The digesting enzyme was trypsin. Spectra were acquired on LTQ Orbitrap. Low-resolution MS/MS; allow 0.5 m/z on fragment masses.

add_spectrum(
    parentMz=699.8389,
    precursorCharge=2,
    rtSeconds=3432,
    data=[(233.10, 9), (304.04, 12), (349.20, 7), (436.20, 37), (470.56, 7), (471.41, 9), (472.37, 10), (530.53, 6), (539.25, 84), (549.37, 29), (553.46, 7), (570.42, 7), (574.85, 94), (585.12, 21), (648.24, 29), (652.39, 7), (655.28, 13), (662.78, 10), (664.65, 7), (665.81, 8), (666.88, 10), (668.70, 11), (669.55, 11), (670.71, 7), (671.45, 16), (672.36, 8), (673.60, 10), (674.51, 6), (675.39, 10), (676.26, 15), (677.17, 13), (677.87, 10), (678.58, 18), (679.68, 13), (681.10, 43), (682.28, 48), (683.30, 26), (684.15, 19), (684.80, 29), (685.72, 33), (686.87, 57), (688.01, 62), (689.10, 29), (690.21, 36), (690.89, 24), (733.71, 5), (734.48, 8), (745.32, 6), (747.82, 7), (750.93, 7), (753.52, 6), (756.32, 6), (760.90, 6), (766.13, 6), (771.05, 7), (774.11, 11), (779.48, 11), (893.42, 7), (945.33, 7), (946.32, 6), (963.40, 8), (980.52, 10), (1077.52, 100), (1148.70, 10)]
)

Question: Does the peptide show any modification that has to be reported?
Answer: No, none.

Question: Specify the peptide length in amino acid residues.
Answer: Peptide length = 13 residues.

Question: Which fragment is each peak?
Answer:
m/z 349.20: y_3
m/z 436.20: y_4
m/z 549.37: y_5
m/z 648.24: y_6
m/z 779.48: y_7
m/z 893.42: y_8
m/z 980.52: y_9
m/z 1077.52: y_10
m/z 539.25: y_10^2
m/z 1148.70: y_11
m/z 574.85: y_11^2
m/z 963.40: b_9
m/z 233.10: b_2-18
m/z 304.04: b_3-18
m/z 945.33: b_9-18
m/z 690.89: p-18^2

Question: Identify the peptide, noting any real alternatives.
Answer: YSAPSNMVISSSR
Reliability: 99%

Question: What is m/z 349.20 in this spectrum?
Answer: You are looking at y_3 at m/z 349.20, which corresponds to the last 3 residues (SSR), charge 1+.

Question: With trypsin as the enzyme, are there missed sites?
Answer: None.